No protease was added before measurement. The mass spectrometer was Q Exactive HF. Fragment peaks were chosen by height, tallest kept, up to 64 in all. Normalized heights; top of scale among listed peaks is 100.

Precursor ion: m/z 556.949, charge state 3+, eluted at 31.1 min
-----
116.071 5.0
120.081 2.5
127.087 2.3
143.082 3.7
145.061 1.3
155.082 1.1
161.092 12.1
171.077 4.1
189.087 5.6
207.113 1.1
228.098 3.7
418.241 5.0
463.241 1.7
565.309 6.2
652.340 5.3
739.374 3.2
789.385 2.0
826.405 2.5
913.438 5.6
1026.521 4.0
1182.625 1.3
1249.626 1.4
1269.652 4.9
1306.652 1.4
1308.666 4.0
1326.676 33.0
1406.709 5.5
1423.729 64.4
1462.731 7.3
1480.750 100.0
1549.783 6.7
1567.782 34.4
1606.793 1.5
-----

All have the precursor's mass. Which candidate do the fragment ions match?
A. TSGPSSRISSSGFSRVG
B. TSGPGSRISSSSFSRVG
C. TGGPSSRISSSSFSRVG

Chosen: B (TSGPGSRISSSSFSRVG).

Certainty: 99%
Peak labels: 120.081 imm F, 127.087 int GP-CO, 145.061 int SG, 155.082 int GP, 161.092 a2, 171.077 b2-H2O, 189.087 b2, 228.098 b3-H2O, 418.241 y4, 565.309 y5, 652.340 y6, 739.374 y7, 826.405 y8, 913.438 y9, 1026.521 y10, 1182.625 y11, 1269.652 y12, 1308.666 y13-H2O, 1326.676 y13, 1406.709 y14-NH3, 1423.729 y14, 1462.731 y15-H2O, 1480.750 y15, 1549.783 y16-H2O, 1567.782 y16